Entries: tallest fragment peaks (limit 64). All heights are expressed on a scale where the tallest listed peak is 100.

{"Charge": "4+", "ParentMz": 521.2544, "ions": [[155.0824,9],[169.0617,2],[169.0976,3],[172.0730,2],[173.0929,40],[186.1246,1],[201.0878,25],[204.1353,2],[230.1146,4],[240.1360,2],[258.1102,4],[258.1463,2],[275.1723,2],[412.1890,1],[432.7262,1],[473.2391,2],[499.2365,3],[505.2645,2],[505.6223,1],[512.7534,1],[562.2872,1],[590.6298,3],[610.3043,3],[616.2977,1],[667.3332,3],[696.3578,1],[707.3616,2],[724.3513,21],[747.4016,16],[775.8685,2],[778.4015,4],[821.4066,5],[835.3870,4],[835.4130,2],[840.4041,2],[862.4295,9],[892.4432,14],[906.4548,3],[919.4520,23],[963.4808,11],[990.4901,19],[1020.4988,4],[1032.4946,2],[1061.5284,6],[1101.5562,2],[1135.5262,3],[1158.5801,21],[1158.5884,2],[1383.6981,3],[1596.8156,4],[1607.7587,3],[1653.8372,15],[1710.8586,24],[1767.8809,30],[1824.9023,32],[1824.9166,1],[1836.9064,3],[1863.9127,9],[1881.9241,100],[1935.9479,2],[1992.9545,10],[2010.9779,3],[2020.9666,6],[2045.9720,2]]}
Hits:
1. AEGGGGGGRPGAPAAGDGK[Carbamidomethyl]TEQK - tentative
2. AEGGGGGGRPGAPAAGDGKTE[Carbamidomethyl]QK - doubtful
Positional isomers that this scan does not fully resolve.
Annotated peaks, taking the likeliest candidate:
int. PG: 155.0824
int. AP: 169.0976
int. GGG: 172.0730
a_2: 173.0929
b_2: 201.0878
a_3: 230.1146
int. APA: 240.1360
b_3: 258.1102
y_2-NH3: 258.1463
y_2: 275.1723
int. GK[Carbamidomethyl]TE: 473.2391
y_4: 505.2645
y_6: 747.4016
b_11-H2O: 835.3870
y_7: 862.4295
y_8: 919.4520
y_9: 990.4901
y_10: 1061.5284
y_11: 1158.5801
y_14: 1383.6981
y_16: 1596.8156
y_17: 1653.8372
y_18: 1710.8586
y_19: 1767.8809
y_20: 1824.9023
y_21-H2O: 1863.9127
y_21: 1881.9241
y_22-H2O: 1992.9545
y_22: 2010.9779

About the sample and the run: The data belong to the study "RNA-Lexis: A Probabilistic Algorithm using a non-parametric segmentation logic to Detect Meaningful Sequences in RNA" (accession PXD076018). The sample was prepared from Homo sapiens. The protease here was trypsin. Instrument of acquisition: Orbitrap Exploris 480. The peak lists were processed by MaxQuant, which moves fragments of known charge to their 1+ m/z.